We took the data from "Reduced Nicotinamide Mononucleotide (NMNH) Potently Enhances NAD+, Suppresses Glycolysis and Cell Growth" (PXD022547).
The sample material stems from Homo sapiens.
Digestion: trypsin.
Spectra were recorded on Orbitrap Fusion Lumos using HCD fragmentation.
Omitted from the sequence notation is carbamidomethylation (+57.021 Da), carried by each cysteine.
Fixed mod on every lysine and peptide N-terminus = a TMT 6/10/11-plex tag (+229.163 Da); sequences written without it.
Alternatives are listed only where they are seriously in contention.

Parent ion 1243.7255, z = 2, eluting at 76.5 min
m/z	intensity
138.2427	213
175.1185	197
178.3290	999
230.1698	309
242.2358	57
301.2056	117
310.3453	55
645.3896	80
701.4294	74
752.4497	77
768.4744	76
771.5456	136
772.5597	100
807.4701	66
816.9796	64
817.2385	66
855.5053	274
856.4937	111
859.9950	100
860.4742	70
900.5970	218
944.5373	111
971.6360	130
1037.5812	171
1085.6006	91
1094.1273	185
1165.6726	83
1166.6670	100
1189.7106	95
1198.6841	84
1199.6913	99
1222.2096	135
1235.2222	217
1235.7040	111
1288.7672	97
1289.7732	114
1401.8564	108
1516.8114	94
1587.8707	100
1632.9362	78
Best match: ALKEASMVITESPAALQLR
Match confidence: 0.99
Modifications: only the fixed ones
Molecular formula: C104[13C]8H194N26[15N]2O32S
Precursor mass error: +0.8 ppm
Bond coverage: 10 of 18
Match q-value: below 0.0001
Taxon: Homo sapiens
Observed mass: 2485.436 Da
Stretches of unproven order: L2-K3, S6-M7, T10-E11, P13-L18
Ion assignments:
230.1698,intact tag
855.5053,y8
900.5970,b4
1235.2222,parent-NH3(2+)
175.1185,y1
771.5456,b3
971.6360,b5
301.2056,b1
1289.7732,b8 13C
1401.8564,b9
859.9950,b12(2+)
1199.6913,y11 13C
1288.7672,b8
1189.7106,b7
1085.6006,y10
1198.6841,y11
768.4744,y7
701.4294,b9(2+)
807.4701,b11-H2O(2+)